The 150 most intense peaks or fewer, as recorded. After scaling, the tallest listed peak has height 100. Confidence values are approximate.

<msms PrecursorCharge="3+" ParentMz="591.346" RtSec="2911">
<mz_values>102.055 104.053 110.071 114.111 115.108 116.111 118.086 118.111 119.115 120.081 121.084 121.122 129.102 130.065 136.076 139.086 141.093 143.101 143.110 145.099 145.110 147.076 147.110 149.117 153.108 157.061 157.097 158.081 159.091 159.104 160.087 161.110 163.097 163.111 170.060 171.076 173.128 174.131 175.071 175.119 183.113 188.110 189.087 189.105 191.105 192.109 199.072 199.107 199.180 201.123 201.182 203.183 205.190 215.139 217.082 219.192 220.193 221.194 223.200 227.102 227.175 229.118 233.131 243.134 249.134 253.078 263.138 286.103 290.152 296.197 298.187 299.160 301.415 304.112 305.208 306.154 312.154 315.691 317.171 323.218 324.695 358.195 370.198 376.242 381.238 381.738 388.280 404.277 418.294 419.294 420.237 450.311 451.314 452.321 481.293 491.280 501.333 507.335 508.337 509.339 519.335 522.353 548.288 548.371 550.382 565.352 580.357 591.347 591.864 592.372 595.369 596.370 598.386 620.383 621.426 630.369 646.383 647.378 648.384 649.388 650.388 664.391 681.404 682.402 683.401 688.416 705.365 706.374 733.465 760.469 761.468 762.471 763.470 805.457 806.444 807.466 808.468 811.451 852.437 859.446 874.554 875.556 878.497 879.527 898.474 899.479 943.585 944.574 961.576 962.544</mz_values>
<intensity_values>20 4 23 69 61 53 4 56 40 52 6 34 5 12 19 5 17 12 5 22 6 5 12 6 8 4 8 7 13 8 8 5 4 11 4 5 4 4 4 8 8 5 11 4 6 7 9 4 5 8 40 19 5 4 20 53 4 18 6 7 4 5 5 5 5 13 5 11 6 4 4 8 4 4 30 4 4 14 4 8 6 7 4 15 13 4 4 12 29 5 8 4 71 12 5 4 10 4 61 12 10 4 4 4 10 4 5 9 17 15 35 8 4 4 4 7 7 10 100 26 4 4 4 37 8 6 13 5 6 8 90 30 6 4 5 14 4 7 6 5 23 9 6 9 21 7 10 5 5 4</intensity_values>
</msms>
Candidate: [iTRAQ8plex]-LTELISESSGK[iTRAQ8plex] - 99%
Mods: an iTRAQ 8-plex tag on the N-terminus and an iTRAQ 8-plex tag on K11
Calculated mass: 1771.0189 Da
Intensity explained: 51%
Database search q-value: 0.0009
Protein: Putative calcium-binding mitochondrial carrier protein Aralar1 isoform X2 (C7M84_021821, A0A3R7NK42)
Location: 287-297
Species: Penaeus vannamei
Neutral mass: 1771.016 Da
Residues the ladder does not order: none
Ion assignments:
ion	m/z
imm(E)	102.055
reporter ion	114.111
reporter ion	115.108
reporter ion	116.111
reporter ion	118.111
reporter ion	119.115
reporter ion	121.122
SES-18 internal	286.103
y3^2	298.187
SES internal	304.112
b1	418.294
b1 iso1	419.294
y1	451.314
y1 iso1	452.321
b2-18	501.333
y2	508.337
y2 iso1	509.339
b2	519.335
parent^3	591.347
y3	595.369
y3 iso1	596.370
a3	620.383
b3-18	630.369
b3	648.384
b3 iso1	649.388
b3 iso2	650.388
y4-18	664.391
y4	682.402
y4 iso1	683.401
b4	761.468
b4 iso1	762.471
b4 iso2	763.470
y5	811.451
b5	874.554
b5 iso1	875.556
y6	898.474
y6 iso1	899.479
b6-18	943.585
b6	961.576

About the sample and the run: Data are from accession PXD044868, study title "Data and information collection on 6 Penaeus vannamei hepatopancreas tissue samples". The analysed material came from Penaeus vannamei. Sample details: material: hepatopancreas; treatment: white spot syndrome virus infection; time: 12 h post infection. Digested with trypsin. Measurements were performed with Q Exactive HF as the instrument.